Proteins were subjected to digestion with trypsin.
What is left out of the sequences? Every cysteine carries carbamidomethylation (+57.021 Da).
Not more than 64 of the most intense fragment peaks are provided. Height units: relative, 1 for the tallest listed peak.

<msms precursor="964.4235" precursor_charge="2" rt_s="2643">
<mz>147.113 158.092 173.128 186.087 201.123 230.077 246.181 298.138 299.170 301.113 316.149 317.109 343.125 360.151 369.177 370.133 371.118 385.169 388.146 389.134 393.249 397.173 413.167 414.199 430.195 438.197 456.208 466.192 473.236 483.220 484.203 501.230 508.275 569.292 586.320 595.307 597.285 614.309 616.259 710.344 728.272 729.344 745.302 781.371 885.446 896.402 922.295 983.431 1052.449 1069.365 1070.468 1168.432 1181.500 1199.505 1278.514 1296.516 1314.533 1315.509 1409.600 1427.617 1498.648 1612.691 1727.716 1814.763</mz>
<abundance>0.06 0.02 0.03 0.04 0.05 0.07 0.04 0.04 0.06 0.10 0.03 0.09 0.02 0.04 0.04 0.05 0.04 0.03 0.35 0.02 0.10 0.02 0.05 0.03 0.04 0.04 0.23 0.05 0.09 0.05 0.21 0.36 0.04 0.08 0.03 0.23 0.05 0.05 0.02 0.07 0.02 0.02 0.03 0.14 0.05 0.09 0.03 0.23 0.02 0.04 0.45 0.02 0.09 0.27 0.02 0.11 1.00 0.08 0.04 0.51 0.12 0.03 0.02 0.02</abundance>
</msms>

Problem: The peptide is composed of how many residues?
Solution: 18 amino acid residues.

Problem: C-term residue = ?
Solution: The residue is lysine (K).

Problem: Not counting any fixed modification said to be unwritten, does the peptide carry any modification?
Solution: Modifications to report: none.

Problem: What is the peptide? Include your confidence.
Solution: ISDNAIDESSDADSDFVK
Reliability: 99%

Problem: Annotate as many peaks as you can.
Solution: {"147.113": "y1", "246.181": "y2", "393.249": "y3", "508.275": "y4", "595.307": "y5", "781.371": "y7", "896.402": "y8", "983.431": "y9", "1070.468": "y10", "1199.505": "y11", "1314.533": "y12", "1427.617": "y13", "1498.648": "y14", "1612.691": "y15", "1727.716": "y16", "1814.763": "y17", "201.123": "b2", "316.149": "b3", "430.195": "b4", "501.230": "b5", "614.309": "b6", "729.344": "b7", "1052.449": "y10-H2O", "1181.500": "y11-H2O", "1296.516": "y12-H2O", "1409.600": "y13-H2O", "298.138": "b3-H2O", "413.167": "b4-NH3", "483.220": "b5-H2O", "484.203": "b5-NH3", "597.285": "b6-NH3", "173.128": "a2", "473.236": "a5", "586.320": "a6", "158.092": "internal NA-CO", "186.087": "internal NA", "230.077": "internal DN", "299.170": "internal NAI", "301.113": "internal DNA", "317.109": "internal SDN", "388.146": "internal SDNA", "414.199": "internal DNAI"}

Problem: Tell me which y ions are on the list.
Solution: y1, y2, y3, y4, y5, y7, y8, y9, y10, y11, y12, y13, y14, y15, y16 and y17.

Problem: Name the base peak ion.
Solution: The annotation at m/z 1314.533 is y12, which stands for the last 12 residues (DESSDADSDFVK), charge 1+.